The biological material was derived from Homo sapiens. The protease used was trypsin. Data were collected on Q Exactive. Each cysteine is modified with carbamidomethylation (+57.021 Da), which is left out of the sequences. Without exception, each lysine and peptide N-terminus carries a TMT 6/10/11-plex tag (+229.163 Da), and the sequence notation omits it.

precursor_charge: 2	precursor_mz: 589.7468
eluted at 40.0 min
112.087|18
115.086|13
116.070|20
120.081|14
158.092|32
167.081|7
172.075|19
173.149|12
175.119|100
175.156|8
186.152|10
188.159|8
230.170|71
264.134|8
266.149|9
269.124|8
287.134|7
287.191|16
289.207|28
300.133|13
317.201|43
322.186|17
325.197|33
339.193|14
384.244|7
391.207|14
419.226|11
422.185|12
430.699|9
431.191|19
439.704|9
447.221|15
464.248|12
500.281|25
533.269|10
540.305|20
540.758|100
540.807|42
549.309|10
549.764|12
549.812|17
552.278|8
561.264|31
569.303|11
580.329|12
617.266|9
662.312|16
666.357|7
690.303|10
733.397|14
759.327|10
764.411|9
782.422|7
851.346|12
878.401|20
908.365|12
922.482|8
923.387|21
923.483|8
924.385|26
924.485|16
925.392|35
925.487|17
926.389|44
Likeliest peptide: GCNES(ph)FR (99%)
Modifications: phosphorylation on S5
Formula: C42[13C]4H73N13[15N]O18PS
Order not fixed by the main ion series: none
Fragment annotation: y1 = 175.119 | parent-H3PO4^2 = 540.758 | whole tag = 230.170 | y1-NH3 = 158.092 | b3 = 561.264 | R-NH3 immonium = 112.087 | y2 = 322.186 | a4 = 662.312 | b1 = 287.191 | b2 = 447.221 | y3-H3PO4 = 391.207 | F immonium = 120.081 | a2 = 419.226 | b4 = 690.303 | a3 = 533.269 | b5-H3PO4 = 759.327